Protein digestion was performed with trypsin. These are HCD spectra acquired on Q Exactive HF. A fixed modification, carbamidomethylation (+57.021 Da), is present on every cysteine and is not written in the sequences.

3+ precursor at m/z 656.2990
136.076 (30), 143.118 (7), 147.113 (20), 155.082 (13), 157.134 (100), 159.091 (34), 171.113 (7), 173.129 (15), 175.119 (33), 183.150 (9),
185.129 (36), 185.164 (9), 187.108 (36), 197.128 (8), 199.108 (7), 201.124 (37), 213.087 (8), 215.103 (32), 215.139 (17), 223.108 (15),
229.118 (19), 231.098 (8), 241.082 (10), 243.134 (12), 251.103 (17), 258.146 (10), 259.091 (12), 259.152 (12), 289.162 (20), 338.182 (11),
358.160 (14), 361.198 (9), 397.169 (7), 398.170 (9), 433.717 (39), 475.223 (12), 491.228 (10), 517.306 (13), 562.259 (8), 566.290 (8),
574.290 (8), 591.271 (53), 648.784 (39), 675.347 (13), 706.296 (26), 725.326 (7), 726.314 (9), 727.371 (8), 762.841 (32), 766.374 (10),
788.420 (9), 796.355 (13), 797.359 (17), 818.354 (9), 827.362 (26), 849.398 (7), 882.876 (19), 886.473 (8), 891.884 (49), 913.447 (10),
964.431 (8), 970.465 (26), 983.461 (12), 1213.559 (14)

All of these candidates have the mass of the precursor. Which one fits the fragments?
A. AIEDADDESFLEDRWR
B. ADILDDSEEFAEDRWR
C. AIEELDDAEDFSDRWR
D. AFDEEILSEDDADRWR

Candidate C, AIEELDDAEDFSDRWR. Matched b and y ions per candidate: 7 for A, 4 for B, 13 for C and 4 for D.

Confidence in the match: 0.99
Assignments: {"a2": 157.134, "Imm-W": 159.091, "y1": 175.119, "b2": 185.129, "int. LD-CO": 201.124, "int. IE-CO": 215.139, "int. LD": 229.118, "int. EE-CO": 231.098, "int. EE-H2O": 241.082, "int. IE": 243.134, "int. EE": 259.091, "y3²⁺": 259.152, "int. ELD": 358.160, "y2": 361.198, "y6²⁺": 433.717, "y7²⁺": 491.228, "y3": 517.306, "y9²⁺": 591.271, "y10²⁺": 648.784, "y11²⁺": 706.296, "y12²⁺": 762.841, "y13-H2O²⁺": 818.354, "y13²⁺": 827.362, "y6-NH3": 849.398, "y14-H2O²⁺": 882.876, "y14²⁺": 891.884, "y7-NH3": 964.431}